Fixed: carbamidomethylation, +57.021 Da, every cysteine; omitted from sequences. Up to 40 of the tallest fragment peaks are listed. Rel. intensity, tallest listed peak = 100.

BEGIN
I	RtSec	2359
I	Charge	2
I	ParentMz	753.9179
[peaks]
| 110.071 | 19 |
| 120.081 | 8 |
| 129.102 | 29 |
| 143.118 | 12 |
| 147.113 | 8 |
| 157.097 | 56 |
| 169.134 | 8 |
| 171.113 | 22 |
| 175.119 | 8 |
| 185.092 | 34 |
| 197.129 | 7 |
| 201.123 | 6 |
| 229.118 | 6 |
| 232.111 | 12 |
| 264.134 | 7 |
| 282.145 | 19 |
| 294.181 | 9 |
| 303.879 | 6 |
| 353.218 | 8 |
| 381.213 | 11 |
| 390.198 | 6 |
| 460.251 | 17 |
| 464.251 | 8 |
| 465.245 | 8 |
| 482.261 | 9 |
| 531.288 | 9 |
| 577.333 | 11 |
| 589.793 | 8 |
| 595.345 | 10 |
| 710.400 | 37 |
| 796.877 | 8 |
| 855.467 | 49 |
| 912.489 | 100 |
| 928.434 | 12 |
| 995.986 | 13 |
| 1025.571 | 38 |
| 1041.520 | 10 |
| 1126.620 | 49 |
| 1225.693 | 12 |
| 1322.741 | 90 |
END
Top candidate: SPPVTLGPNLAPTSR
Estimated probability: 99%
Modifications: none
Chemical formula: C66H111N19O21
Monoisotopic mass: 1505.8202 Da
Error: +0.7 ppm
Matched intensity: 81%
Species: Homo sapiens
Stretches of unproven order: P8-L10, P12-S14
Fragment annotation: y1 at 175.119; y4 at 460.251; y5 at 531.288; y8 at 855.467; y9 at 912.489; y10 at 1025.571; y11 at 1126.620; y12 at 1225.693; y13 at 1322.741; y14^2+ at 710.400; b2 at 185.092; b3 at 282.145; b4 at 381.213; b5 at 482.261; b6 at 595.345; b3-H2O at 264.134; b5-H2O at 464.251; b6-H2O at 577.333; a2 at 157.097; a4 at 353.218; internal-LG-CO at 143.118; internal-PV-CO at 169.134; internal-LG at 171.113; internal-PV at 197.129; internal-VT at 201.123; internal-PPV at 294.181

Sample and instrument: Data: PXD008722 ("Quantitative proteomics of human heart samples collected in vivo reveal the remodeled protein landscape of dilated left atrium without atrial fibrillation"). Taxonomy: Homo sapiens. Conditions of this sample: material: right atrium biopsy; clinical group: mitral valve regurgitation; fraction: 10. The digesting enzyme was trypsin. Run on Q Exactive, fragmented with HCD.